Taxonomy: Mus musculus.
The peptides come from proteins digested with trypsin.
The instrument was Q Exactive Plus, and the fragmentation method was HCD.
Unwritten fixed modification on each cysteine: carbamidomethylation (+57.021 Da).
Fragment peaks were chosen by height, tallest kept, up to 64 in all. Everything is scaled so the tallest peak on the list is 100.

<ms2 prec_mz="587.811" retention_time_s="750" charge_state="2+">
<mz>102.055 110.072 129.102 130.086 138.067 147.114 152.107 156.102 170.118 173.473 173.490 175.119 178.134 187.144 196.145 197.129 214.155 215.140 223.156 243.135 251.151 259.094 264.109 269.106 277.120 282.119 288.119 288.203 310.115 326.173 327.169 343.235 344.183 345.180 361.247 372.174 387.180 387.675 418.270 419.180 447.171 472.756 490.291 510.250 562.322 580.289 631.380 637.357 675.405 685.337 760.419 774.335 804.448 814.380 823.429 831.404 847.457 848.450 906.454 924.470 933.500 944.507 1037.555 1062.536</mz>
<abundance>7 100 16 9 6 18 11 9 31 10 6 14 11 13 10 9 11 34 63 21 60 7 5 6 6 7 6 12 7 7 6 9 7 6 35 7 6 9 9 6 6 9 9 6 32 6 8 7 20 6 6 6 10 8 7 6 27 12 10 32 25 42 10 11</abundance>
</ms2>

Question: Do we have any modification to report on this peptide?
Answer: Yes, the peptide bears hydroxyisobutyrylation on K8.

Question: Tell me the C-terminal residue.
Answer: Lysine, written K.

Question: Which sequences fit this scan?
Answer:
1. HLTGEFEK(+86.04)K	0.90

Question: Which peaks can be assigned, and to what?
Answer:
110.072: H immonium
223.156: a2
251.151: b2
361.247: y2
924.470: y7
147.114: y1
129.102: y1-H2O
1037.555: y8
906.454: y7-H2O
343.235: y2-H2O
490.291: y3
130.086: y1-NH3
814.380: b7
823.429: y6
102.055: E immonium
637.357: y4
685.337: b6
288.119: TGE internal

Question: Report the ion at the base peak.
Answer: The peak at m/z 110.072 belongs to H immonium, i.e. the immonium ion of histidine.

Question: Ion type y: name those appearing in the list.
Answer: y1, y2, y3, y4, y6, y7 and y8.